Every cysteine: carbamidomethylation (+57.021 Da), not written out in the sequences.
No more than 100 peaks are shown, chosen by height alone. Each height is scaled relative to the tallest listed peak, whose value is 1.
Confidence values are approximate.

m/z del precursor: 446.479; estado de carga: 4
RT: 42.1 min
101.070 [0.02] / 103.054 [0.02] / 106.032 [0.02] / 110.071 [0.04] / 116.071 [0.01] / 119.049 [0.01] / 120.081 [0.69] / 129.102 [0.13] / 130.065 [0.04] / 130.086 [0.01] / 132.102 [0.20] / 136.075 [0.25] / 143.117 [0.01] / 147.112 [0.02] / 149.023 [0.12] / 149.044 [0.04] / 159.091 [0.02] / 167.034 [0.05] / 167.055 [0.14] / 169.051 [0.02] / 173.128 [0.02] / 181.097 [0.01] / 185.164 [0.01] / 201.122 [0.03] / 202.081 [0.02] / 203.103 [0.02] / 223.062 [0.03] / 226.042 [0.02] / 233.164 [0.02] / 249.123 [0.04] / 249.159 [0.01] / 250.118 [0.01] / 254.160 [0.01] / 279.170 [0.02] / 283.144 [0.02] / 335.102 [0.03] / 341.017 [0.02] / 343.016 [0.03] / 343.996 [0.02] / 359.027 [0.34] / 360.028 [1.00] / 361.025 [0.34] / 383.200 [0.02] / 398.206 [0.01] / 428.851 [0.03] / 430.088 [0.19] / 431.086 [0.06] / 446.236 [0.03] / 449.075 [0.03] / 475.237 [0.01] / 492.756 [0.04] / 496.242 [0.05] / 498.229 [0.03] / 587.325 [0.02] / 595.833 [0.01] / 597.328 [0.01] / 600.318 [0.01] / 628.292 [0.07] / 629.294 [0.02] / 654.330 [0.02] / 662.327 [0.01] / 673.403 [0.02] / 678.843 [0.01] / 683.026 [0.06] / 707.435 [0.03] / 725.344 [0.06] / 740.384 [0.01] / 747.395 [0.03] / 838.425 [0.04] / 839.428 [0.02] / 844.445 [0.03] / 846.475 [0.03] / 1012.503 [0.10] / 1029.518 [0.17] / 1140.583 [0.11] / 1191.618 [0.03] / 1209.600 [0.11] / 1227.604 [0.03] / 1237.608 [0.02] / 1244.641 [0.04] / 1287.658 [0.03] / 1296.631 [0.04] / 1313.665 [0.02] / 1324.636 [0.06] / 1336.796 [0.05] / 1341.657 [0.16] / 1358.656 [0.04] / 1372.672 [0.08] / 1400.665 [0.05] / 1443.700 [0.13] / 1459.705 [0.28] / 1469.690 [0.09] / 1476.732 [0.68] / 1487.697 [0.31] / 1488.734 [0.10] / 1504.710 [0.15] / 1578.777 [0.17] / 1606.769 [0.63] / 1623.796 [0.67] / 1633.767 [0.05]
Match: PREDRATWKSNYFL, very high, 99%
Formula: C81H119N23O23
Source protein: Large ribosomal subunit protein uL10 (Rplp0, P14869)
Precursor neutral mass: 1781.887 Da
Order not fixed by the main ion series: P1-R2, A6-W8
Explained peaks:
120.081: immonium F
132.102: y1+
136.075: immonium Y
159.091: immonium W
254.160: b2+
279.170: y2+
383.200: b3+
498.229: b4+
654.330: b5+
662.327: b11-H2O++
1012.503: b8+
1140.583: b9+
1209.600: b10-H2O+
1227.604: b10+
1313.665: a11+
1324.636: b11-NH3+
1341.657: b11+
1476.732: a12+
1487.697: b12-NH3+
1504.710: b12+
1633.767: b13-H2O+

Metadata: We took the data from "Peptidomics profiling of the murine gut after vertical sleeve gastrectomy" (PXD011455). The sample originates from Mus musculus. The peptides went into the measurement without being digested by a protease. MS instrument: Q Exactive.